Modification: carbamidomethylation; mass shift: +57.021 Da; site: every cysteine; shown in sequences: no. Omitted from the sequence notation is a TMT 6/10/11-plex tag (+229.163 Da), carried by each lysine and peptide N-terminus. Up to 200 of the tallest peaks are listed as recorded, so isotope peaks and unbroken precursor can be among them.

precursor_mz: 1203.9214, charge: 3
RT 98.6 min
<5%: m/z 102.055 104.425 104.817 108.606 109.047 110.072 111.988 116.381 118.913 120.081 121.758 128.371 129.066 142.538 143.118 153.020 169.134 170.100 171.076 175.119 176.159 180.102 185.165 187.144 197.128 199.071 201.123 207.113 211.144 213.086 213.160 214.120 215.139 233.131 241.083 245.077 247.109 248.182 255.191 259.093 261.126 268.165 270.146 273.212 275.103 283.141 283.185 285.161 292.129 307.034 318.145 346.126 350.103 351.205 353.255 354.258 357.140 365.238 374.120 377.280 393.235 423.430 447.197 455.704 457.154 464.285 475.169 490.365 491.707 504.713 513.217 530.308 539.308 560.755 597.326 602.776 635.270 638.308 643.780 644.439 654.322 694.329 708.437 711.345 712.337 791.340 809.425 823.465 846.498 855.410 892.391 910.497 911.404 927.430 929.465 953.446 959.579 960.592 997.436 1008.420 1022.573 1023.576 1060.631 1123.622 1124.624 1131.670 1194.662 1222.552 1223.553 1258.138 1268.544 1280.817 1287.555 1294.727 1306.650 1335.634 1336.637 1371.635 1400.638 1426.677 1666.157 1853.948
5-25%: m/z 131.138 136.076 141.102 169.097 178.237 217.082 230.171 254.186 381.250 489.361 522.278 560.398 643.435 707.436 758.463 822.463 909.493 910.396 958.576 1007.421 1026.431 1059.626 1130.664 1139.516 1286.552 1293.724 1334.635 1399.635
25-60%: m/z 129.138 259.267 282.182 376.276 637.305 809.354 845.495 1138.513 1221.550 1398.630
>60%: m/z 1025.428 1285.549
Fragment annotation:
1025.428	b7
1285.549	b9
376.276	y1
1138.513	b8
845.495	y6-CH4SO
1221.550	b9-CH4SO
809.354	b5
282.182	int IPA
637.305	b3
1398.630	b10
129.138	reporter ion
643.435	y4-CH4SO
131.138	reporter ion
169.097	int PA
489.361	y2
230.171	intact tag
909.493	y6
1059.626	y8-CH4SO
560.398	y3
1007.421	b7-H2O
1130.664	y9-CH4SO
758.463	y5-CH4SO
1334.635	b10-CH4SO
1026.431	b7 M+1
1139.516	b8 M+1
1286.552	b9 M+1
958.576	y7-CH4SO
522.278	b2
910.396	b6
217.082	int DT
381.250	int PAIV
141.102	int PA-CO
136.076	imm. Y
822.463	y5
707.436	y4
1293.724	y10-CH4SO
1399.635	b10 M+1
846.498	y6-CH4SO M+1
393.235	b1
1123.622	y8
910.497	y6 M+1
245.077	int ED
475.169	int TDEE
892.391	b6-H2O
1335.634	b10-CH4SO M+1
346.126	int TDE
1060.631	y8-CH4SO M+1
1022.573	y7
959.579	y7-CH4SO M+1
259.093	int EE
374.120	int DEE
1222.552	b9-CH4SO M+1
233.131	int LM[Oxidation]-CO
1287.555	b9 M+2
597.326	int PAIVTD
261.126	int LM[Oxidation]
201.123	int VT
1023.576	y7 M+1
1194.662	y9
215.139	int TI
241.083	int EE-H2O
199.071	int DT-H2O
694.329	b4
997.436	a7
708.437	y4 M+1
791.340	b5-H2O
185.165	int IV-CO
350.103	int SDM[Oxidation]
1294.727	y10-CH4SO M+1
365.238	a1
213.160	int IV
187.144	int TI-CO
211.144	int IP
197.128	int TI-H2O
1131.670	y9-CH4SO M+1
1008.420	b7-H2O M+1
102.055	imm. E
1400.638	b10 M+2
644.439	y4-CH4SO M+1
1336.637	b10-CH4SO M+2
911.404	b6 M+1
1124.624	y8 M+1
377.280	y1 M+1
823.465	y5 M+1
638.308	b3 M+1
490.365	y2 M+1
283.185	int IPA M+1
1223.553	b9-CH4SO M+2
170.100	int PA M+1
Matches:
1) YEDGDTDLM[Oxidation]IPAIVTDEEYATISDM[Oxidation]AIK | 99%
Chemical formula: C151[13C]8H251N31[15N]2O57S2; Calculated monoisotopic mass: 3608.7407 Da; Precursor error: +0.5 ppm; Share of listed intensity explained: 82%; Bond coverage: 19 of 27; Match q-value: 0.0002; Observed mass: 3608.742 Da; Order taken from the database: P11-Y19

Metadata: The sample material stems from Bacillus subtilis PY79. Sample conditions: strain: PY79; material: mature spores; extract: high pH reversed-phase peptide fraction; fraction: 2. Cleavage enzyme: trypsin. Acquisition was done on Orbitrap Fusion.